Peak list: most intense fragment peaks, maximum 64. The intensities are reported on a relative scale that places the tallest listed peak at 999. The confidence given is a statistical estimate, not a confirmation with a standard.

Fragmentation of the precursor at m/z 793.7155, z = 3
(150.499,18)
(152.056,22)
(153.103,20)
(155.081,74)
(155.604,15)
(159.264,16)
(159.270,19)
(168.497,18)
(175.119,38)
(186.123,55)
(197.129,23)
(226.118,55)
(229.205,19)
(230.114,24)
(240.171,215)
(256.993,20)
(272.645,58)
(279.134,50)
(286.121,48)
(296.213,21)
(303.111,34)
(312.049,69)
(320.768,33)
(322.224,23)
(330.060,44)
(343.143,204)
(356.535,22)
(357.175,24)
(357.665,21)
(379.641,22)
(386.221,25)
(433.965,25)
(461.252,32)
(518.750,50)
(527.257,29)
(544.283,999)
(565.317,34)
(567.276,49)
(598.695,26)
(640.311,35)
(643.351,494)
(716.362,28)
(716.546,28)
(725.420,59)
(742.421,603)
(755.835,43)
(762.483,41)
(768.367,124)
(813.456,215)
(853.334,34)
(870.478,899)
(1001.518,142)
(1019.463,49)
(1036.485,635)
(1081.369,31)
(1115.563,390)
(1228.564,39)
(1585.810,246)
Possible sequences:
- GPMPSGIQGPNPMNMGAVVPQGSR (0.99)
Mods: none; Calculated mass: 2378.1293 Da; Cleavages seen: 13 of 23; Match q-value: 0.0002; Source protein: Cleavage stimulation factor subunit 2 (Cstf2, Q8BIQ5); Residues: 479-502
Fragment annotation:
544.283 → y5
870.478 → y9
1036.485 → b11
742.421 → y7
643.351 → y6
1115.563 → y11
813.456 → y8
343.143 → internal NPM
1001.518 → y10
768.367 → b8
155.081 → b2
272.645 → y5^2
226.118 → internal PQ
1019.463 → b11-NH3
286.121 → b3
175.119 → y1
640.311 → b7
303.111 → internal NMG
527.257 → y5-NH3
197.129 → internal VP

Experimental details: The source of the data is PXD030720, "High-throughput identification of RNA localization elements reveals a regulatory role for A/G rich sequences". The material is from Mus musculus. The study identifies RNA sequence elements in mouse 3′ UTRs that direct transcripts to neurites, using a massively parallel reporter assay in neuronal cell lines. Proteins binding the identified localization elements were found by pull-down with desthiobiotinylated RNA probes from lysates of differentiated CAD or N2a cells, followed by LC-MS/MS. Recorded for this sample: material: RNA pull-down eluate from differentiated neuronal cell lysate; extract: desthiobiotinylated RNA affinity purification. Digestion enzyme: trypsin. Spectrometer: Q Exactive HF. Note that fragments of known charge are reported as if singly charged.